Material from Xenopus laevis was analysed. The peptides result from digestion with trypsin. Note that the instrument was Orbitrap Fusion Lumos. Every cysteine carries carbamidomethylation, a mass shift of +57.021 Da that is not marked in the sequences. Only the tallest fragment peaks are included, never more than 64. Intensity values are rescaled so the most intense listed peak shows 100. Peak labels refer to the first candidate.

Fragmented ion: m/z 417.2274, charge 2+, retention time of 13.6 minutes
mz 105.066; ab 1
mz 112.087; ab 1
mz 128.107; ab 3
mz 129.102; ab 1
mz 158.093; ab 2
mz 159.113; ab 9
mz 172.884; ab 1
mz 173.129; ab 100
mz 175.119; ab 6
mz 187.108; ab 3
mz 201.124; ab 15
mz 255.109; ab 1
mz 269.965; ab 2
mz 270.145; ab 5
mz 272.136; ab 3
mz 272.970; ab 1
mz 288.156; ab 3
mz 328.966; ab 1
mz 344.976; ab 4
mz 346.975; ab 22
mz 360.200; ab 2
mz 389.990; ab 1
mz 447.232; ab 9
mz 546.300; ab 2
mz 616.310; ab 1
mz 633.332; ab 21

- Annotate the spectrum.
  y1 +R (175.119); y3 +AN (360.200); y4 +S (447.232); y5 +V (546.300); y6 +S (633.332); b2 +SI (201.124); b3 +S (288.156); y1-NH3 (158.093); y2-NH3 (272.136); y6-NH3 (616.310); b3-H2O (270.145); a2 (173.129); int. SV-CO (159.113); int. SV (187.108); R-NH3 immonium (112.087)

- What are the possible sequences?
  SISVSANR
Conf.: confident, 98%